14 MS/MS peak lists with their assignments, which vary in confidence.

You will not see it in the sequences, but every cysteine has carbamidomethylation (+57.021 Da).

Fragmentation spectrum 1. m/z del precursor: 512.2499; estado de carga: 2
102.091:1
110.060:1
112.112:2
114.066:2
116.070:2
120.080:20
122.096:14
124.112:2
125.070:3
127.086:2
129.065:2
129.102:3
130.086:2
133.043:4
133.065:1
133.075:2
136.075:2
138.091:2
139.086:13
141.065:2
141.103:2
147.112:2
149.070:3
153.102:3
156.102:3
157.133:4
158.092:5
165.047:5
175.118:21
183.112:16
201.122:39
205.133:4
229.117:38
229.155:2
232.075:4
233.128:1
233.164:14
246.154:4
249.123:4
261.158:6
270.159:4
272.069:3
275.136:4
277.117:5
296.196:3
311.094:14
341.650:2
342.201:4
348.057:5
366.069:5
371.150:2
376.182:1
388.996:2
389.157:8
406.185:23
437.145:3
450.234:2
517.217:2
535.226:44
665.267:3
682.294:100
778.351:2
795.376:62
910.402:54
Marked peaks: none made
Candidates: no confident match

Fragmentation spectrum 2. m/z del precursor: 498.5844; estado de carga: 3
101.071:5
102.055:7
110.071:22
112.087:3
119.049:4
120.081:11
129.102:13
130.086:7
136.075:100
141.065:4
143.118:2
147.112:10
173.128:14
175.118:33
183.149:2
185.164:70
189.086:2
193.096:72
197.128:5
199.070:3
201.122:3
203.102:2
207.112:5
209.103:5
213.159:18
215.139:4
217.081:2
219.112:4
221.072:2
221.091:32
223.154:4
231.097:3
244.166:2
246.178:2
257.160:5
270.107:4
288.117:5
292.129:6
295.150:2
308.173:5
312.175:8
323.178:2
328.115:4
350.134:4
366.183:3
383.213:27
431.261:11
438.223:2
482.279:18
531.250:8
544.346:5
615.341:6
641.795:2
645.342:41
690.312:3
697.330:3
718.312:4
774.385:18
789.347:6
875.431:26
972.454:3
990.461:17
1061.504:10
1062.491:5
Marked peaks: imm. H (110.07) | imm. R-NH3 (112.09) | imm. Y (136.08) | y1 (175.12) | a2 (185.16) | int GY-CO (193.10) | int SE(+14.02)-CO (203.10) | int AH (209.10) | b2 (213.16) | int GY (221.09) | int SE(+14.02) (231.10) | int GYA (292.13) | y2-NH3 (295.15) | y2 (312.18) | y5++ (323.18) | int YAD (350.13) | y3-NH3 (366.18) | y3 (383.21) | y7++ (438.22) | y4 (482.28) | y9++ (531.25) | y5 (645.34) | y7 (875.43) | y8-H2O (972.45) | y8 (990.46) | y9 (1061.50)
Candidates:
#1 VLGYADSE(+14.02)YVAHR [toss-up]

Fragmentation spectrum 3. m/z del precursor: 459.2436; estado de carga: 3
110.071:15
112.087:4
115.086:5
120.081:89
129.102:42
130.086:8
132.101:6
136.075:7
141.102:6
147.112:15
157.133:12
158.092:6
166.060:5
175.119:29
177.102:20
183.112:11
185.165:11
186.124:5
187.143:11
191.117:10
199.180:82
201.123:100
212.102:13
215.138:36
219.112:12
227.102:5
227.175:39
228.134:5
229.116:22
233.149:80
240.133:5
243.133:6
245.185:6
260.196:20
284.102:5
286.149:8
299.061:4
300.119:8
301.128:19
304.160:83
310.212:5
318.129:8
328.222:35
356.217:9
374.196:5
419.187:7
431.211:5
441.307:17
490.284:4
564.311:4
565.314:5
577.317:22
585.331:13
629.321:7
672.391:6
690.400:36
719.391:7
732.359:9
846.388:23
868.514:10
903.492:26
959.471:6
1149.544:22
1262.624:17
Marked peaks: imm. R-NH3 (112.09) | y1-NH3 (158.09) | y1 (175.12) | a2 (199.18) | b2 (227.18) | y2-H2O (286.15) | y2 (304.16) | y3 (419.19) | y5 (629.32) | y10 (1149.54) | y11 (1262.62)
Candidates:
#1 IINVVGEPIDER and a sodium ion in place of a proton (+21.982 Da), position not fixed by the fragments [very likely]

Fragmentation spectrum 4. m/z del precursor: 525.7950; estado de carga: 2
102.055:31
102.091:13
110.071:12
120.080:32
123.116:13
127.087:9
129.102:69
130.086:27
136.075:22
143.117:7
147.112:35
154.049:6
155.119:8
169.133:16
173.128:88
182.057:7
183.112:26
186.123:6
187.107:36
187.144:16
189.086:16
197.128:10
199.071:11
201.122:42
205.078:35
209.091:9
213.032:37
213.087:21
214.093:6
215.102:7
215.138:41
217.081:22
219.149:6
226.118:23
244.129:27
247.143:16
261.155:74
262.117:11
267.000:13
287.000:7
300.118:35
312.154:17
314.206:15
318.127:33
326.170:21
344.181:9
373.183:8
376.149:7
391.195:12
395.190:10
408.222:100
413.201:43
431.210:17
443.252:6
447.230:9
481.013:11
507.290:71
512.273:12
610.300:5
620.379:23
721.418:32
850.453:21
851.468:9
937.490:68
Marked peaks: none made
Candidates: unidentified

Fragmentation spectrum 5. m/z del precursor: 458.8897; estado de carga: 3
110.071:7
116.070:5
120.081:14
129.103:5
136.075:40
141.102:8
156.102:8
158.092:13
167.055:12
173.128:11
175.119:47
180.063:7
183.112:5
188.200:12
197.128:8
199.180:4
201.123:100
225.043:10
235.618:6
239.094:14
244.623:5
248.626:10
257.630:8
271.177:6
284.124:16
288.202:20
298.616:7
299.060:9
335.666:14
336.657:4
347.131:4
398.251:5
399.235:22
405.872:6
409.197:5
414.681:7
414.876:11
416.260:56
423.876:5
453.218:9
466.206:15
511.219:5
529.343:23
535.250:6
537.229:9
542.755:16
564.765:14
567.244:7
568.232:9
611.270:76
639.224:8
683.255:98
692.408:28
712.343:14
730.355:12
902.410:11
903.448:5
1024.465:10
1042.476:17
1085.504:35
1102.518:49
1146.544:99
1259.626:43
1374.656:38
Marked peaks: imm. Y (136.08) | y1-NH3 (158.09) | y1 (175.12) | a2 (201.12) | y2-NH3 (271.18) | y2 (288.20) | y3-H2O (398.25) | y3-NH3 (399.24) | y6-NH3++ (414.68) | y3 (416.26) | p-NH3+++ (453.22) | y4 (529.34) | y9-H2O++ (564.77) | b6 (683.26) | y5 (692.41) | y8-NH3 (1042.48) | y9 (1146.54) | y10 (1259.63) | p (1374.66)
Candidates:
#1 DISLTDYIQIR + a calcium ion in place of two protons (+37.947 Da) (site open) [very likely]

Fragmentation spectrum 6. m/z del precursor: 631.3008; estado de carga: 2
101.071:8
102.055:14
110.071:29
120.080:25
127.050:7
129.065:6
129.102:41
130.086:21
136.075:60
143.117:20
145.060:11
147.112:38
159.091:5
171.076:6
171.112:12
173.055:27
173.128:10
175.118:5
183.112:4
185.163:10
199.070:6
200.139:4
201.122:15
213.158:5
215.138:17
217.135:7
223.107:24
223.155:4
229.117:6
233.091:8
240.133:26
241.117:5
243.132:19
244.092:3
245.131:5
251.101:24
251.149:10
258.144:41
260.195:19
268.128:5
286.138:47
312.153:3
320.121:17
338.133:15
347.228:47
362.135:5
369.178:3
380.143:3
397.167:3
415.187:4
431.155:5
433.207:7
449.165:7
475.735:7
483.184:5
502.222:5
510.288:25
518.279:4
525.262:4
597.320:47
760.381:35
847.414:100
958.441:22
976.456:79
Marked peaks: imm. E (102.06) | y1-H2O (129.10) | y1-NH3 (130.09) | imm. Y (136.08) | int GL-CO (143.12) | a2 (145.06) | y1 (147.11) | int GL (171.11) | b2 (173.06) | int SL-CO (173.13) | int SL-H2O (183.11) | int SL (201.12) | int LE-CO (215.14) | int SY-CO (223.11) | int SY-H2O (233.09) | int LE (243.13) | int SY (251.10) | a3 (258.14) | y2 (260.20) | b3-H2O (268.13) | b3 (286.14) | int SYS-H2O (320.12) | int SYS (338.13) | y3 (347.23) | int ESY-H2O (362.14) | int ESY (380.14) | b4-H2O (397.17) | y4 (510.29) | y5 (597.32) | y6 (760.38) | y7 (847.41) | y8-H2O (958.44) | y8 (976.46)
Candidates:
#1 N(+0.98)GLESYSYSLK [near certain]
Monoisotopic mass: 1260.5874 Da
Precursor error: -0.3 ppm

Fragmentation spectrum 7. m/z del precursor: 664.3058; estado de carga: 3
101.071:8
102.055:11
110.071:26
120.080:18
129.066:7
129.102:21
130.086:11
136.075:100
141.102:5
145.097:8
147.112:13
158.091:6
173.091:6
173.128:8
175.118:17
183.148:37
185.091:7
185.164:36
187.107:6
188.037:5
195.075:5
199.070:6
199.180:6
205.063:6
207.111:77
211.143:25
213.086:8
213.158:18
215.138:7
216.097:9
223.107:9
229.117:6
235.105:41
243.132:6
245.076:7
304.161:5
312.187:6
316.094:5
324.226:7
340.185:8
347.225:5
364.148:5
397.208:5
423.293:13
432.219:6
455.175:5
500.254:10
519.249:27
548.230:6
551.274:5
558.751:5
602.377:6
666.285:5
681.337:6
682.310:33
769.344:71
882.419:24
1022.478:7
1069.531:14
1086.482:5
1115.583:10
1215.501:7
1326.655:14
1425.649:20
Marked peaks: imm. Q (101.07) | imm. E (102.06) | imm. Y (136.08) | y1-NH3 (158.09) | y1 (175.12) | int PL-CO (183.15) | int GM(+15.99) (205.06) | a2 (207.11) | int PL (211.14) | int LE-CO (215.14) | int SQ (216.10) | b2 (235.11) | int LE (243.13) | y2 (304.16) | int TPL (312.19) | int PLE (340.19) | b3 (364.15) | int PLEG (397.21) | y3 (432.22) | y4 (519.25) | b5-H2O (548.23) | y5 (682.31) | y6 (769.34) | y7 (882.42) | y9-CH4SO (1022.48) | y9 (1086.48) | y12 (1425.65)
Candidates:
#1 AYETTPLEGM(+15.99)LSYSQQ(+0.98)R [very likely]
#2 AYETTPLEGM(+15.99)LSYSQ(+0.98)QR [long shot]
Monoisotopic mass: 1989.8990 Da
Precursor error: -1.7 ppm

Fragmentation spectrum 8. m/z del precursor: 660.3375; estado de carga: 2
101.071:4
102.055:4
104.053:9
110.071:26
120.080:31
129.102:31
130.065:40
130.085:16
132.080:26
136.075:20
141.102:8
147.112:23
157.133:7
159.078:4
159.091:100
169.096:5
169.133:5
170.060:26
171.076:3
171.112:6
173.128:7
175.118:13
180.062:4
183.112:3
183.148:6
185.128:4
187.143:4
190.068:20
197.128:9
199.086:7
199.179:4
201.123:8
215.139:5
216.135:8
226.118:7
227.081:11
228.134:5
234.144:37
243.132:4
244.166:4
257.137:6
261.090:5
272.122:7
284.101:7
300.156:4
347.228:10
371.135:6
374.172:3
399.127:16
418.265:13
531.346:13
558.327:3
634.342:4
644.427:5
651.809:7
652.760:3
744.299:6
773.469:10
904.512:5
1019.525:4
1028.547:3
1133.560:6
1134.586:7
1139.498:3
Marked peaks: imm. E (102.06) | imm. M (104.05) | y1-H2O (129.10) | y1-NH3 (130.09) | y1 (147.11) | imm. W (159.09) | y2-H2O (216.14) | y2 (234.14) | y3 (347.23) | int MEI (374.17) | y4 (418.27) | y5 (531.35) | y6 (644.43) | p-NH3++ (651.81) | y7 (773.47) | y8 (904.51) | y9 (1019.53) | y11 (1133.56)
Candidates:
#1 WGGDMEILALSK [near certain]
Monoisotopic mass: 1318.6591 Da
Precursor error: +1.0 ppm
Termini: one end was not made by the enzyme

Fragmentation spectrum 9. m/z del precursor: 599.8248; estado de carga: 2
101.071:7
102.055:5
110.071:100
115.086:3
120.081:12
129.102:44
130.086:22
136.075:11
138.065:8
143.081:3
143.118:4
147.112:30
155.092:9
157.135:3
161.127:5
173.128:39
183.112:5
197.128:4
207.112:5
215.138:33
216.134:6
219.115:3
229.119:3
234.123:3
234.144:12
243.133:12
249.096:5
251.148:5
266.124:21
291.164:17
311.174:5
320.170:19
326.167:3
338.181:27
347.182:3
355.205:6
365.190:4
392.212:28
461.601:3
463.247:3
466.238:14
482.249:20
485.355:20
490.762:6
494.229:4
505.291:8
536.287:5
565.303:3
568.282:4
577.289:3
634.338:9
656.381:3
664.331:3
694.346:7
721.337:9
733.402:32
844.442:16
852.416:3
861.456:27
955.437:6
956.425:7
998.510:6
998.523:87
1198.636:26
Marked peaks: imm. E (102.06) | imm. H (110.07) | y1-H2O (129.10) | y1-NH3 (130.09) | y1 (147.11) | y2-H2O (216.13) | y2 (234.14) | b2 (251.15) | b3-H2O (320.17) | b3 (338.18) | y8-NH3++ (466.24) | y4 (505.29) | b5 (565.30) | y5 (634.34) | b6 (694.35) | y7-NH3 (844.44) | y7 (861.46) | p (1198.64)
Candidates:
#1 HISNLEKE(+14.02)SK [likely]
#2 HISNLEK(+14.02)ESK [long shot]

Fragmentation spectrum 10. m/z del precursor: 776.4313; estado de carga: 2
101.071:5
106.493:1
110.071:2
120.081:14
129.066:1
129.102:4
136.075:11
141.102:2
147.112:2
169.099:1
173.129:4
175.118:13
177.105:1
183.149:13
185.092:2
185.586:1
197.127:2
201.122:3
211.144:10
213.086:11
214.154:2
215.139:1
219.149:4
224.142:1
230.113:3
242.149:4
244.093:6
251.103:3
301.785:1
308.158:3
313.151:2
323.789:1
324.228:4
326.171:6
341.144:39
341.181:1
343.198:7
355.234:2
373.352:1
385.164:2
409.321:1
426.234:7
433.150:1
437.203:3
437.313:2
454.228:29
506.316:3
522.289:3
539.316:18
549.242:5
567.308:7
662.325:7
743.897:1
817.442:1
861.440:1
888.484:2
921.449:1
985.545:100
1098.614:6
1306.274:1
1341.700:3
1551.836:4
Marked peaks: none made
Candidates: no confident match

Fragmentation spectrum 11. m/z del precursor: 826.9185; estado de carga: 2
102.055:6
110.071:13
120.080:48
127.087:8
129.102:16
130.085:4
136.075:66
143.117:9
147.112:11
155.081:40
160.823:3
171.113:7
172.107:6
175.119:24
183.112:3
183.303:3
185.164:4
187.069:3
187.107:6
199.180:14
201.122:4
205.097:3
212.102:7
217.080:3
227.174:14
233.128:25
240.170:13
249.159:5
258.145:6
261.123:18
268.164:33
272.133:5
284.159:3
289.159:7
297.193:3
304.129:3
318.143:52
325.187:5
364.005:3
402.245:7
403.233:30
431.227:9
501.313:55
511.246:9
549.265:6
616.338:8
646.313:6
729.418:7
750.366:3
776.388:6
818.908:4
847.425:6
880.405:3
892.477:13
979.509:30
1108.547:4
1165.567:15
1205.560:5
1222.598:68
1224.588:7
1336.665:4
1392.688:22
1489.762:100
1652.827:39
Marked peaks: none made
Candidates: no reliable match

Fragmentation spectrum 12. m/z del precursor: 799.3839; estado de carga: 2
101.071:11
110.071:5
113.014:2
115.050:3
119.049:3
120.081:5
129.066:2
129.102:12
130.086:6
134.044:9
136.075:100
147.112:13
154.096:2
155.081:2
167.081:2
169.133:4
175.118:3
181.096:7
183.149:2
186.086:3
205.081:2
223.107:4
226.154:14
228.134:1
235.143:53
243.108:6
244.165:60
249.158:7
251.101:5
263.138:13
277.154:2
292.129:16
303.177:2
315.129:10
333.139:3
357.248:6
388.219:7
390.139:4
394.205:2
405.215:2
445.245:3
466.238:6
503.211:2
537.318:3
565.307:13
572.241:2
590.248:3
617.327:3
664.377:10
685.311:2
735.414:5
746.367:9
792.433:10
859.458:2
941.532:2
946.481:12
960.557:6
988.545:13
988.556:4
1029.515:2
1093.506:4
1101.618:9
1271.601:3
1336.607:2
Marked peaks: imm. Q (101.07) | int GG (115.05) | y1-H2O (129.10) | y1-NH3 (130.09) | imm. Y (136.08) | y1 (147.11) | int GQ (186.09) | y2-H2O (226.15) | a2 (235.14) | int GGQ (243.11) | y2 (244.17) | b2 (263.14) | y3 (357.25) | int VE(+14.02)ME (503.21) | y5 (617.33) | y7 (859.46) | y8 (946.48) | y9 (1093.51)
Candidates:
#1 YVGGQM(+15.99)SVE(+14.02)MEIPK [toss-up]

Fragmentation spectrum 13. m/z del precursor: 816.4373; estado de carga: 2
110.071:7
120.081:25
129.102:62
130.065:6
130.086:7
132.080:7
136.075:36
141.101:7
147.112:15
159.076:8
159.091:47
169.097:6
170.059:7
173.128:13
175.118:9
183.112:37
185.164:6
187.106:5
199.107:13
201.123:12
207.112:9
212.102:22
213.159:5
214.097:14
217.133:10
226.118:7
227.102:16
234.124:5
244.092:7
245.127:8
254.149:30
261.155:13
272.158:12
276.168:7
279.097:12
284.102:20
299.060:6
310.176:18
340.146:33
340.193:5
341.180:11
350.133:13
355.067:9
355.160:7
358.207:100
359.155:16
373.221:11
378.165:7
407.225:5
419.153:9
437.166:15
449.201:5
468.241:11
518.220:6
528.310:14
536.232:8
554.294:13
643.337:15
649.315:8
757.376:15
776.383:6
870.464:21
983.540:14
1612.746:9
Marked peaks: y1-H2O (129.10) | y1-NH3 (130.09) | imm. Y (136.08) | y1 (147.11) | a2 (173.13) | b2-H2O (183.11) | b2 (201.12) | b3-H2O (254.15) | y2 (261.16) | b3 (272.16) | y3-H2O (340.19) | y3-NH3 (341.18) | int AYD (350.13) | y3 (358.21) | int YDV (378.17) | int SAYD (437.17) | int AYDV (449.20) | y5 (528.31) | y6 (643.34) | b6 (649.32) | y7 (757.38) | y8 (870.46) | y9 (983.54)
Candidates:
#1 ISAYDVILNN(+0.98)GIPNK [near certain]
Monoisotopic mass: 1630.8566 Da
Precursor error: +2.1 ppm

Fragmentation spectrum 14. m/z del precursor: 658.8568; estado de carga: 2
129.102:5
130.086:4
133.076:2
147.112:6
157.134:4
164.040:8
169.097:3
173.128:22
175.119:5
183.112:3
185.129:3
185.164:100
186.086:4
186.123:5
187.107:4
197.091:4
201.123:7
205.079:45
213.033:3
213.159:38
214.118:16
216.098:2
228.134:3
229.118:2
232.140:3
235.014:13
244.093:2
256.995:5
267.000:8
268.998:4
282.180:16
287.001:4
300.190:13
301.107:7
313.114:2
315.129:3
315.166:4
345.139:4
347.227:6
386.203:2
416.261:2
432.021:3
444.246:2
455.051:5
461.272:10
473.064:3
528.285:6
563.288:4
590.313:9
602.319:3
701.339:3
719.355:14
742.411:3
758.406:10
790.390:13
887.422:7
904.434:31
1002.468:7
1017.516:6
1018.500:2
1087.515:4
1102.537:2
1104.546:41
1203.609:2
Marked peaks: none made
Candidates: no confident match

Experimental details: The analysed material came from Saccharomycopsis capsularis. enzyme=trypsin. Mass spectrometer used: Q Exactive. Processing: isotope clusters collapsed and converted to charge 1; other peaks left as measured.